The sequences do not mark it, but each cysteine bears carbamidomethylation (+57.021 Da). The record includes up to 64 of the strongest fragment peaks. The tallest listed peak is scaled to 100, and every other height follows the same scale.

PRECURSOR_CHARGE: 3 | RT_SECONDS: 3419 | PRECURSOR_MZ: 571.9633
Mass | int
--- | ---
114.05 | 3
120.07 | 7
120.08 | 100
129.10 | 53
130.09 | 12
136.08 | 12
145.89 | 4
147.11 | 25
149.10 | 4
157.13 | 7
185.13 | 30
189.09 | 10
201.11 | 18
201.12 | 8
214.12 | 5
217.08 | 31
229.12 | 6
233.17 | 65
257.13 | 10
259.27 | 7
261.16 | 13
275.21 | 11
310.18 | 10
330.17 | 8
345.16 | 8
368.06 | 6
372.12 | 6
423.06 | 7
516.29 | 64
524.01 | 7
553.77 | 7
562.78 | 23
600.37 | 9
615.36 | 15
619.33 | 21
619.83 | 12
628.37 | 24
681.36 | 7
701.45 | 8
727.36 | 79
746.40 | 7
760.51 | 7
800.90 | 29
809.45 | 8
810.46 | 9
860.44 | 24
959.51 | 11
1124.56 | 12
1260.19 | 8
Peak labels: 147.11 (y1 +K); 275.21 (y2 +K); 681.36 (y5 +ENY); 809.45 (y6 +K); 1124.56 (y9 +AED); 562.78 (y9++); 619.33 (y10++ +L); 727.36 (y12++ +SE); 800.90 (y13++ +F); 261.16 (b2 +LF); 129.10 (y1-H2O); 130.09 (y1-NH3); 553.77 (y9-H2O++); 233.17 (a2); 157.13 (int LA-CO); 185.13 (int LA); 189.09 (int SE-CO); 217.08 (int SE); 330.17 (int SEL); 120.08 (immonium F); 136.08 (immonium Y)
Best hit: LFSELAEDKENYKK
Confidence: secure, 99%
Modified residues: none
Share of listed intensity explained: 64%
Backbone bonds with an ion: 8 of 13
Organism: Homo sapiens
Neutral mass: 1712.868 Da

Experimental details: Source organism: Homo sapiens. Fragmentation technique: HCD.